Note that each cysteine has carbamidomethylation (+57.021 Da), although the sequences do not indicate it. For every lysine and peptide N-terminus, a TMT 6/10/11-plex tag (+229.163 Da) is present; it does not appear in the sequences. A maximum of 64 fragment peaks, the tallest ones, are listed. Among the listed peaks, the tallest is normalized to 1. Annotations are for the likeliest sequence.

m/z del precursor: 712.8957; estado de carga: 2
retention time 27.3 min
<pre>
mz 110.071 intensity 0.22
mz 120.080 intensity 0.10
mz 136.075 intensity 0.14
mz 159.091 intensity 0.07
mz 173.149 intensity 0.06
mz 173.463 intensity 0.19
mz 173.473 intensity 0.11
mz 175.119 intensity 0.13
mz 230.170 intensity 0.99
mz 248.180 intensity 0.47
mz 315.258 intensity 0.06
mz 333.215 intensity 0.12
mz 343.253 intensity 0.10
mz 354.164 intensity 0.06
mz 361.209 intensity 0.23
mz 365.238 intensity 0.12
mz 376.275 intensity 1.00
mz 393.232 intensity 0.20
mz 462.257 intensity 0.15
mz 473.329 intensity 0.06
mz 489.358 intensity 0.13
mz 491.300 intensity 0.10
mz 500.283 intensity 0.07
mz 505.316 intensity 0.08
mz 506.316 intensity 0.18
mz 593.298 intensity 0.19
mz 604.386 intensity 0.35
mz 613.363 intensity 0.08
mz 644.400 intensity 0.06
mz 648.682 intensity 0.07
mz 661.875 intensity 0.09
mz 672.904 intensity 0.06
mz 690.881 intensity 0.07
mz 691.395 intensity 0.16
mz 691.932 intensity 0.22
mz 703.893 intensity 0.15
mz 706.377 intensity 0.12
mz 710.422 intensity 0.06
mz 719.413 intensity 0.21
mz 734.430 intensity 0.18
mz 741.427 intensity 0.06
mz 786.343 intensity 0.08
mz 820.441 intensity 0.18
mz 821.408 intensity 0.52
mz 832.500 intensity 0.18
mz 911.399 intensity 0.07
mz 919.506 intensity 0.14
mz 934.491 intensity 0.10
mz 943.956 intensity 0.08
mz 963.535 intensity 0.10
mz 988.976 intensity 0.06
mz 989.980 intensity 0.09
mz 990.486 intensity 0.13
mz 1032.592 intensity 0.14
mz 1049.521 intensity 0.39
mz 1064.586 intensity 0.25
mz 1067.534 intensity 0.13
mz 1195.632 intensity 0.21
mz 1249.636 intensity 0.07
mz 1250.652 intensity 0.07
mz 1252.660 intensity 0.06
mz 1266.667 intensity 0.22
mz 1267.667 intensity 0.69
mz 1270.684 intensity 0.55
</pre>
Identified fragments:
mz,ion
376.275,y1
491.300,y2
604.386,y3
719.413,y4
832.500,y5
963.535,y6
1064.586,y7
361.209,b1
462.257,b2
593.298,b3
706.377,b4
821.408,b5
934.491,b6
1049.521,b7
333.215,a1
703.893,precursor-H2O++
230.170,intact tag
First choice: MTMLDLDK
ID confidence: 99%
PTMs: only the fixed ones
Mass error: -3.7 ppm
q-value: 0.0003
Protein's organism: Chaetomium thermophilum
Observed mass: 1423.777 Da
Residues the ladder does not order: none

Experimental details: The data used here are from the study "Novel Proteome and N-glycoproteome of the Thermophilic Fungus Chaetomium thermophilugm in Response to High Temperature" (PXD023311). Taxonomy: Thermochaetoides thermophila. The study asks how the thermophilic fungus Chaetomium thermophilum adapts to high temperature. Mycelia grown for 3 days at the minimum, optimum and maximum growth temperatures (30, 50 and 55 °C) were compared by TMT-labelled quantitative proteomics and HILIC-enriched N-glycoproteomics. The sample: strain: CGMCC 3.17990; material: mycelium; medium: CCM medium; time: 3 days growth; temperature: 30, 50 and 55 °C mixed in one TMT set; fraction: 4. Proteins were proteolysed with trypsin. Instrument and fragmentation method: Q Exactive Plus, HCD.